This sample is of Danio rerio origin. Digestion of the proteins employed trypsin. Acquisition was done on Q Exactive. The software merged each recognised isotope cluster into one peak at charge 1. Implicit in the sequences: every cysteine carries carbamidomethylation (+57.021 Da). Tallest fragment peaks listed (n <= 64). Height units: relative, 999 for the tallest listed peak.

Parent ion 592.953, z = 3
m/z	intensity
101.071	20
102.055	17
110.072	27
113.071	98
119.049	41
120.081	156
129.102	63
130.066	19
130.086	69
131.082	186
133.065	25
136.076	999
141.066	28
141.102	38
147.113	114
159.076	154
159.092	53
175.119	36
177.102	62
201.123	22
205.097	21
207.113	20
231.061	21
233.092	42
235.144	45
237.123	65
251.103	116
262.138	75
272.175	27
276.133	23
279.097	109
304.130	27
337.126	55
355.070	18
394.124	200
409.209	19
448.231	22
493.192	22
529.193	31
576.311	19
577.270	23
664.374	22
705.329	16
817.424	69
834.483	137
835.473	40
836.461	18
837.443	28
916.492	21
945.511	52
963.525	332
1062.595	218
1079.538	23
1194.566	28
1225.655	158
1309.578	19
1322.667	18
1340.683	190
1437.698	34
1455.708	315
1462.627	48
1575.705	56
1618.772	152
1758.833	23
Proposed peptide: GTYDDYVEGLRVFDK
How sure: 99%
Mods: none; Share of listed intensity explained: 76%; Backbone bonds with an ion: 11 of 14; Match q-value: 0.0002; Protein: Fast skeletal muscle myosin light polypeptide 3 (mylz3, Q9I8U7); Position in protein: 84-98; Order not shown by the fragments: G1-T2, G9-L10, R11-V12
What each peak is: {"y1 +K": 147.113, "y2 +D": 262.138, "y3 +F": 409.209, "y5 +RV": 664.374, "y7 +GL": 834.483, "y8 +E": 963.525, "y9 +V": 1062.595, "y10 +Y": 1225.655, "y11 +D": 1340.683, "y12 +D": 1455.708, "y13 +Y": 1618.772, "b2 +GT": 159.076, "y1-H2O": 129.102, "y1-NH3": 130.086, "y8-H2O": 945.511, "y11-H2O": 1322.667, "y12-H2O": 1437.698, "b2-H2O": 141.066, "b3-H2O": 304.130, "a2": 131.082, "internal DD": 231.061, "internal YD-CO": 251.103, "internal YD": 279.097, "internal YDD": 394.124, "internal DDYV": 493.192, "imm. E": 102.055, "imm. F": 120.081, "imm. Y": 136.076}